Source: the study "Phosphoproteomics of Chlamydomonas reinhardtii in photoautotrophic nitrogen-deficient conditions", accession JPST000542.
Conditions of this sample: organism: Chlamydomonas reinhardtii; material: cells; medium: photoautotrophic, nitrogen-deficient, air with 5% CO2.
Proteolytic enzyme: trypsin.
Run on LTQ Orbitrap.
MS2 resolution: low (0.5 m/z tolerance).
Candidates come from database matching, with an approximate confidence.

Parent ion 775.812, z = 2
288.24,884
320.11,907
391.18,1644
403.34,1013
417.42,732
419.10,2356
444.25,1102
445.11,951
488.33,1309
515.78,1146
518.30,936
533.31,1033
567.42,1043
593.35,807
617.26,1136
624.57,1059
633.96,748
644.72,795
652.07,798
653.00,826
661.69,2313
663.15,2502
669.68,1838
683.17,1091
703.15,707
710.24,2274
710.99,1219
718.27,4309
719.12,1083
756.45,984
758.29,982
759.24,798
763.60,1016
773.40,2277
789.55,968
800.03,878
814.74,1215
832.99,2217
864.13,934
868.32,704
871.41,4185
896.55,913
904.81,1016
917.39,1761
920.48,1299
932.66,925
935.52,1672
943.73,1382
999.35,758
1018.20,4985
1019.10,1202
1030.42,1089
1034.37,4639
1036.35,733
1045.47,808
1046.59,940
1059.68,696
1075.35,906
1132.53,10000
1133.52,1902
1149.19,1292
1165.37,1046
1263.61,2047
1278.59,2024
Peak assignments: [(1132.53, "y9"), (1018.20, "y8"), (1034.37, "y9-H3PO4"), (871.41, "y7"), (419.10, "b4"), (773.40, "y7-H3PO4"), (1263.61, "b11"), (1278.59, "b12-H3PO4"), (935.52, "b9-H3PO4"), (391.18, "a4"), (920.48, "y8-H3PO4"), (1019.10, "y8 iso1"), (1165.37, "b11-H3PO4"), (533.31, "b5"), (403.34, "y3"), (518.30, "y4"), (320.11, "b3"), (288.24, "y2")]
Peptide call: GFDVNFGS[Phospho]EDDIR
Estimated probability: 99%
Other possibilities: n/a
Mods: phosphorylation on S8
Formula: C63H92N17O27P
Theoretical neutral mass: 1549.6086 Da
Matched intensity: 44%
Bond coverage: 7 of 12
Residues the ladder does not order: G1-D3, G7-E9, I12-R13